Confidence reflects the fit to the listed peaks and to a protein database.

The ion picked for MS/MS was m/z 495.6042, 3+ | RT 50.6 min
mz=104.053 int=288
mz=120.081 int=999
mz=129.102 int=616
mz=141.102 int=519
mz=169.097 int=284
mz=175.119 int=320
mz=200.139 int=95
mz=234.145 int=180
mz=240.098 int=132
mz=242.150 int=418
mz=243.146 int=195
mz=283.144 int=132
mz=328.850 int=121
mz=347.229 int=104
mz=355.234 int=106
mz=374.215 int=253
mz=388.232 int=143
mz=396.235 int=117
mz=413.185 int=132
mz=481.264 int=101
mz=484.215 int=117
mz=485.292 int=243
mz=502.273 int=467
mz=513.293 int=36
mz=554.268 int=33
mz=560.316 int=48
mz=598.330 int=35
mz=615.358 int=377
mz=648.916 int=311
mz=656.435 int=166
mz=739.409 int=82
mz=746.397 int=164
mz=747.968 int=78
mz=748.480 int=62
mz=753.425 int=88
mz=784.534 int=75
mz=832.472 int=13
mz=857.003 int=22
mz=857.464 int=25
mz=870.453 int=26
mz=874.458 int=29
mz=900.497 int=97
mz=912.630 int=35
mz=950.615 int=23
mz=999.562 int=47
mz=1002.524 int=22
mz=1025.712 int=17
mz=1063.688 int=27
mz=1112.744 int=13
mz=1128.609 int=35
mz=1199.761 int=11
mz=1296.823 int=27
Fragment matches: M immonium (104.053), y_1 (175.119), b_2 (242.150), b_3 (355.234), y_3 (374.215), y_4 (502.273), y_5-17 (598.330), y_5 (615.358), b_6 (739.409), y_6 (746.397), b_7 (870.453), y_7 (874.458), y_8 (1002.524)
Candidates:
#1 LQIQQQMLQAQR (secure)
Calculated monoisotopic mass: 1483.7929 Da; Precursor error: -1.5 ppm; Cleavages seen: 9 of 11; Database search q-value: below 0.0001; Precursor neutral mass: 1483.791 Da
Likely also present: APPSMPTPSSLKKPLVLSK (4+), giving b_2 (169.097), y_2 (234.145), y_3 (347.229), y_6 (656.435), y_7 (784.534), y_8 (912.630), y_9 (1025.712), y_10 (1112.744), y_12 (1296.823)

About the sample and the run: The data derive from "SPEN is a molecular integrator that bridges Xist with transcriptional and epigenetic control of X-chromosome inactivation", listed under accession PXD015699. Organism(s): Mus musculus. Nuclear extracts from 50 million cells, sonication and Benzonase digestion, overnight GFP-trap magnetic agarose immunoprecipitation, five washes. Experimental condition: material: nuclear extract; extract: GFP-trap immunoprecipitate. enzyme=trypsin. Instrument and fragmentation method: Q Exactive HF-X, HCD.